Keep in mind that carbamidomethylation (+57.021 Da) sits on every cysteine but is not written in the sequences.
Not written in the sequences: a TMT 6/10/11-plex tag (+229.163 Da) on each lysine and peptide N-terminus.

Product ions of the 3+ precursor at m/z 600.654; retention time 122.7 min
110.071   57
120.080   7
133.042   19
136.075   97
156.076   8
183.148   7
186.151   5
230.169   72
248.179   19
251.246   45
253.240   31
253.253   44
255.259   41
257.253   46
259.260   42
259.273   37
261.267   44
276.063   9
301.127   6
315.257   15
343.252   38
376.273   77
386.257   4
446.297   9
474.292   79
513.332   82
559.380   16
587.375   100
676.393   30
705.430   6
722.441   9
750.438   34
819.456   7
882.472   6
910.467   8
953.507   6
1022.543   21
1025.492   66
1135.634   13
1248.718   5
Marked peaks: 110.071 = imm(H), 133.042 = imm(C(cam)), 136.075 = imm(Y), 230.169 = tag ion, 276.063 = internal-CD, 301.127 = internal-YH, 315.257 = a1, 343.252 = b1, 376.273 = y1, 446.297 = a2, 474.292 = b2, 513.332 = y2, 559.380 = a3, 587.375 = b3, 676.393 = y3, 722.441 = a4, 750.438 = b4, 882.472 = a5, 910.467 = b5, 1025.492 = b6
Matches: {"LMLYCDVYHK": "99%"}
Mods: only the fixed ones
Formula: C77[13C]8H132N16[15N]2O20S2
Calculated mass: 1798.9516 Da
Cleavages seen: 9 of 9
Protein match: Obscurin-RhoGEF (MGAL_10B050380, A0A8B6D3Z8)
Neutral mass: 1798.940 Da

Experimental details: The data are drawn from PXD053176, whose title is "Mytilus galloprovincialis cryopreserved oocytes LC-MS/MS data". Species: Mytilus galloprovincialis. Conditions of this sample: material: oocytes; multiplexed conditions: seawater control, DMSO 1.5 M, ethylene glycol 1.5 M, each cryoprotectant with flash freezing or monitored slow freezing; fraction: 7. Proteins were subjected to digestion with trypsin. Which instrument? LTQ Orbitrap Elite.